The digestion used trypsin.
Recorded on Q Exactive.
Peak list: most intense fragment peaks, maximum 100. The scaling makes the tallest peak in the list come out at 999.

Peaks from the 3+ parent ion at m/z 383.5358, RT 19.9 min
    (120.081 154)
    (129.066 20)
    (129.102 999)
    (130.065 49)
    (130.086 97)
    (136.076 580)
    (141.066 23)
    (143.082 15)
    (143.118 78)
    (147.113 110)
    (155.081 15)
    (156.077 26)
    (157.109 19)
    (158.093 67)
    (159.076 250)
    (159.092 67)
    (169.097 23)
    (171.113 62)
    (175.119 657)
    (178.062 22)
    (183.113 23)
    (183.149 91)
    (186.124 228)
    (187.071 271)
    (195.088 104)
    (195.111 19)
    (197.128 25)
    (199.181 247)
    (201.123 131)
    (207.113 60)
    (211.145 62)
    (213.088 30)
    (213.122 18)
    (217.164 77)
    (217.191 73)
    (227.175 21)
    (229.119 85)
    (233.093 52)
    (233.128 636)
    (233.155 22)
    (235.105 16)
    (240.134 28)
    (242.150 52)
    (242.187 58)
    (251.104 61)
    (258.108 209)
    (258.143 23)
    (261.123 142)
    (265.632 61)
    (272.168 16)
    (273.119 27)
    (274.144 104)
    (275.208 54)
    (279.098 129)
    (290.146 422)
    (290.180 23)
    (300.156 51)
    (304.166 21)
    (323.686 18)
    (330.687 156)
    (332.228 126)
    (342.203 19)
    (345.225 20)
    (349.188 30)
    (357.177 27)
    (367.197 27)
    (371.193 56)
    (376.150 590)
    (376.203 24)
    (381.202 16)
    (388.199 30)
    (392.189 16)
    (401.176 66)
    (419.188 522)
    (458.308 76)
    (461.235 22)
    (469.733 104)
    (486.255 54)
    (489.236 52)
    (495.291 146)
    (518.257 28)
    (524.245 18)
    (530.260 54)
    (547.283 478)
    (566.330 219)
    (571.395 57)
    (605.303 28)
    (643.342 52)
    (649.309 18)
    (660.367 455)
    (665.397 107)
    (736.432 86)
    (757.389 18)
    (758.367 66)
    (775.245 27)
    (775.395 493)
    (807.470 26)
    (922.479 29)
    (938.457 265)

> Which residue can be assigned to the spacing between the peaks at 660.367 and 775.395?
With a residue mass of 115.027, aspartate (D) matches the gap of 115.028.

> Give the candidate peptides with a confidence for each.
LPYDLKEDR (99%)

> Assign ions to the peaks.
175.119 is y1; 290.146 is y2; 419.188 is y3; 547.283 is y4; 274.144 is y4++; 660.367 is y5; 330.687 is y5++; 775.395 is y6; 388.199 is y6++; 938.457 is y7; 469.733 is y7++; 518.257 is y8++; 211.145 is b2; 489.236 is b4; 157.109 is y1-H2O; 158.093 is y1-NH3; 273.119 is y2-NH3; 401.176 is y3-H2O; 530.260 is y4-NH3; 265.632 is y4-NH3++; 643.342 is y5-NH3; 757.389 is y6-H2O; 758.367 is y6-NH3; 183.149 is a2; 461.235 is a4; 201.123 is int. DL-CO; 229.119 is int. DL; 233.128 is int. PY-CO; 240.134 is int. KE-H2O; 242.187 is int. LK; 251.104 is int. YD-CO; 258.143 is int. KE; 261.123 is int. PY; 279.098 is int. YD; 376.150 is int. PYD; 486.255 is int. DLKE; 136.076 is immonium Y

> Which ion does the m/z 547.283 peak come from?
The signal at m/z 547.283 corresponds to y4, namely the last 4 residues (KEDR), charge 1+.

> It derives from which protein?
RRM domain-containing protein (AA0117_g2295, A0A4Q4NUE8, Alternaria alternata), residues 252 to 260 (other genes whose proteins hold it: 1).

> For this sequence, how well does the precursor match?
Theoretical m/z 383.5364; mass error -1.5 ppm.